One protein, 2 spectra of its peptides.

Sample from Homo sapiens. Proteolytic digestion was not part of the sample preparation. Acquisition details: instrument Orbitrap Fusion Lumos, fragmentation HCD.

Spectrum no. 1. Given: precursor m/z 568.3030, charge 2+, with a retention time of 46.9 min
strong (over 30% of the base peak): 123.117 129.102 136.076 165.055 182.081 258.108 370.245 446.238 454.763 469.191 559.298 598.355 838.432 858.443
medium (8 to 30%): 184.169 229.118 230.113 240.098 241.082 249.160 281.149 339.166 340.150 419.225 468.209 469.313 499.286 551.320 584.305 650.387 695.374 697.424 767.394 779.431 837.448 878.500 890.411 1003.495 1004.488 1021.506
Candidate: QEVEVKAAVY - secure, 99%
Annotation: immonium Y (136.076) | y(1) (182.081) | internal EV (229.118) | a(2) (230.113) | b(2)-H2O (240.098) | b(2)-NH3 (241.082) | b(2) (258.108) | y(2) (281.149) | b(3)-H2O (339.166) | b(3)-NH3 (340.150) | internal VKAA (370.245) | b(8)-H2O²⁺ (419.225) | b(4)-H2O (468.209) | b(4)-NH3 (469.191) | y(5) (551.320) | prec-H2O²⁺ (559.298) | y(6) (650.387) | b(6)-H2O (695.374) | b(7)-NH3 (767.394) | y(7) (779.431) | b(8)-H2O (837.448) | b(8)-NH3 (838.432) | y(8) (878.500)

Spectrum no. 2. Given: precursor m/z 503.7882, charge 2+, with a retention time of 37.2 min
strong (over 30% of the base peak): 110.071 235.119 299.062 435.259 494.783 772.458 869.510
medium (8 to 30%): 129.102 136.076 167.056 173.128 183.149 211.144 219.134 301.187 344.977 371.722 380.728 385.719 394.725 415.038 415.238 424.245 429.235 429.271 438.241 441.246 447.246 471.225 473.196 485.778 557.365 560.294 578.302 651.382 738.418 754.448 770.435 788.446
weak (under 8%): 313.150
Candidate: HPSQKPLSI - secure, 99%
Annotation: immonium H (110.071) | internal PL-CO (183.149) | internal PL (211.144) | y(2) (219.134) | b(2) (235.119) | internal PSQ (313.150) | b(7)-H2O²⁺ (385.719) | b(7)²⁺ (394.725) | b(8)-H2O²⁺ (429.235) | y(4) (429.271) | y(8)²⁺ (435.259) | b(8)²⁺ (438.241) | internal PSQK (441.246) | prec-H2O²⁺ (494.783) | y(5) (557.365) | b(5)-H2O (560.294) | b(5) (578.302) | internal PSQKPL (651.382) | y(7)-H2O (754.448) | b(7)-H2O (770.435) | y(7) (772.458) | b(7) (788.446) | y(8) (869.510)

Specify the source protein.
Complement C3 (C3, P01024).